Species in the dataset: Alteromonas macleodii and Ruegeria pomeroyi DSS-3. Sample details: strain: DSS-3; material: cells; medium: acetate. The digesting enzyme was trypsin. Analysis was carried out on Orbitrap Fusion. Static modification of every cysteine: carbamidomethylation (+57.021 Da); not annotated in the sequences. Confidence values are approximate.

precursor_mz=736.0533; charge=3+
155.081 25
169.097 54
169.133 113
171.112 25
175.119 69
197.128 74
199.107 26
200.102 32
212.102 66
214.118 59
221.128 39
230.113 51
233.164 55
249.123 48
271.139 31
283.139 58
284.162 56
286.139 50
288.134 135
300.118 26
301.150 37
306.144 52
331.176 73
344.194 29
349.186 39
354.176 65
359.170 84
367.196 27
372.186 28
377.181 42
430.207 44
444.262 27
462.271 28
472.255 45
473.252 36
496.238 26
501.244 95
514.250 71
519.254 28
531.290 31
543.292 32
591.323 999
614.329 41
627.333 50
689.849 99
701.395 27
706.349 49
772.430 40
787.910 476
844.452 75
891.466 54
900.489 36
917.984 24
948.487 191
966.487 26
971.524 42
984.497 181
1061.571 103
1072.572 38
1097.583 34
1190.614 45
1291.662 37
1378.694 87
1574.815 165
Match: AAAGTFIPVSTELGGKDPGYVR
ID confidence: 0.99
Chemical formula: C99H156N26O31
Calculated mass: 2205.1430 Da
Bonds covered: 14 of 21
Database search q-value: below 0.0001
From protein: Aldehyde dehydrogenase, putative (SPO2608, Q5LQ87)
Taxon: Ruegeria pomeroyi
Neutral mass: 2205.138 Da
Order taken from the database: P8-V9, G15-K16, P18-V21
Matched peaks:
175.119 y1
591.323 y5
706.349 y6
891.466 y8
948.487 y9
1061.571 y10
531.290 y10++
1190.614 y11
1291.662 y12
1378.694 y13
689.849 y13++
1574.815 y15
787.910 y15++
844.452 y16++
917.984 y17++
214.118 b3
271.139 b4
372.186 b5
519.254 b6
354.176 b5-H2O
501.244 b6-H2O
614.329 b7-H2O
344.194 a5
155.081 PG internal
169.133 PV-CO internal
197.128 PV internal
200.102 AAG internal
212.102 AGT-H2O internal
221.128 TF-CO internal
230.113 AGT internal
249.123 TF internal
284.162 PVS internal
288.134 GTF-H2O internal
301.150 GKD internal
306.144 GTF internal
377.181 AGTF internal
514.250 PVSTE internal
627.333 PVSTEL internal
Likely interfering peptide: VADLTAQAAALAEAR (2+, m/z 735.89): b2 171.112, b3 286.139, y7 701.395, y8 772.430, y9 900.489, y10 971.524, y11 1072.572